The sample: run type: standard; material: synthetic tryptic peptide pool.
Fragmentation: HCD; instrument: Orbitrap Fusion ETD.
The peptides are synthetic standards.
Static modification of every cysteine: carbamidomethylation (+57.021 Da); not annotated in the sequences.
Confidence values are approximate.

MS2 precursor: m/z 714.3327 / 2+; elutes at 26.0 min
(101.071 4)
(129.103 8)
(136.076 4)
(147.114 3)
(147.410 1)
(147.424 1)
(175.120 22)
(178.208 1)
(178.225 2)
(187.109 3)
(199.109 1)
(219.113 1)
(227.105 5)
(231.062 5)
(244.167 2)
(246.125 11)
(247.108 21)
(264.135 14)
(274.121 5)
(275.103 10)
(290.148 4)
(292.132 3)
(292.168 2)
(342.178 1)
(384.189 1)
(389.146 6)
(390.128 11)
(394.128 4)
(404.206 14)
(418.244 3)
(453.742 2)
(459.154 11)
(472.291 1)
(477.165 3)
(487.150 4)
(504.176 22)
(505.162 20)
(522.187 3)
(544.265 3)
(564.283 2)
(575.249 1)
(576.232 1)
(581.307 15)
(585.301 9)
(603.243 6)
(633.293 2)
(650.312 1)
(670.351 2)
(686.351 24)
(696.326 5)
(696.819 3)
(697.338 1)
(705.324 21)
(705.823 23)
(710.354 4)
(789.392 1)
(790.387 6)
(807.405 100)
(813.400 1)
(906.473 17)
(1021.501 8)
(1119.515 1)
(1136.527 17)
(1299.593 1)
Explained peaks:
175.120  y1 +R
290.148  y2 +D
418.244  y3 +K
581.307  y4 +Y
710.354  y5 +E
807.405  y6 +P
404.206  y6^2+
906.473  y7 +V
453.742  y7^2+
1021.501  y8 +D
1136.527  y9 +D
1299.593  y10 +Y
292.132  b2 +QY
522.187  b4 +DD
564.283  y4-NH3
789.392  y6-H2O
274.121  b2-H2O
275.103  b2-NH3
389.146  b3-H2O
390.128  b3-NH3
504.176  b4-H2O
505.162  b4-NH3
603.243  b5-H2O
101.071  a1
264.135  a2
705.324  prec-H2O^2+
705.823  prec-NH3^2+
199.109  internal-PE-CO
227.105  internal-PE
231.062  internal-DD
292.168  internal-YK
394.128  internal-YDD
633.293  internal-PEYKD
136.076  imm Y
Sequence: QYDDVPEYKDR (prob. 99%)
Modified residues: none
Chemical formula: C62H90N16O23
Calculated monoisotopic mass: 1426.6365 Da
Precursor mass error: +10.1 ppm
Bonds covered: 10 of 10
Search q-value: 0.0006
Specificity: one end was not made by the enzyme